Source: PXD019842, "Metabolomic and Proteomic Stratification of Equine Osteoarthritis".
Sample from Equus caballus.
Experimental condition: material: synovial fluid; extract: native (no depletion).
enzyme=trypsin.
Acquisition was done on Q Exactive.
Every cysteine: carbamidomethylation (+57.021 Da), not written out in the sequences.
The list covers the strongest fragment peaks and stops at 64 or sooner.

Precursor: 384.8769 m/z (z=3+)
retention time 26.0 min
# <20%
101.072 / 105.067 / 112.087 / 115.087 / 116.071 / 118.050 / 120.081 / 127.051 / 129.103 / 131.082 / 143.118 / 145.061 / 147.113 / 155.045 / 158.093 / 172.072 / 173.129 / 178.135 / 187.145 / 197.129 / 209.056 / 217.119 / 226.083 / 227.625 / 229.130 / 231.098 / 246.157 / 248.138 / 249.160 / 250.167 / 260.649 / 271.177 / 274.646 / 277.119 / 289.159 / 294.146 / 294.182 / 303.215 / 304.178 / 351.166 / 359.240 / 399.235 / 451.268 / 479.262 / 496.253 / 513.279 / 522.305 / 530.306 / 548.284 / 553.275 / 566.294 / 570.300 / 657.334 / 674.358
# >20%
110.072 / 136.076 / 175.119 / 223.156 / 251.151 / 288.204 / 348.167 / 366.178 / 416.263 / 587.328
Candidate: HLDLSGNQLR (99%)
Mods: none | Molecular formula: C48H81N17O16 | Calculated monoisotopic mass: 1151.6047 Da | Mass error: +3.6 ppm | Matched intensity: 66% | Bond coverage: 8 of 9 | Protein: Leucine rich alpha-2-glycoprotein 1 (LRG1, A0A9L0T558) | Position in protein: 263-272 | Precursor neutral mass: 1151.609 Da | Order not shown by the fragments: H1-L2
Labelled peaks:
  110.072 immonium H
  175.119 y(1)+
  366.178 b(3)+
  348.167 b(3)-H2O+
  251.151 b(2)+
  223.156 a(2)+
  288.204 y(2)+
  416.263 y(3)+
  587.328 y(5)+
  479.262 b(4)+
  570.300 y(5)-NH3+
  158.093 y(1)-NH3+
  101.072 immonium Q
  399.235 y(3)-NH3+
  530.306 y(4)+
  127.051 internal SG-H2O
  513.279 y(4)-NH3+
  274.646 b(5)-H2O++
  451.268 a(4)+
  112.087 immonium R-NH3
  172.072 internal GN
  548.284 b(5)-H2O+
  657.334 y(6)-NH3+
  145.061 internal SG
  566.294 b(5)+
  271.177 y(2)-NH3+
  674.358 y(6)+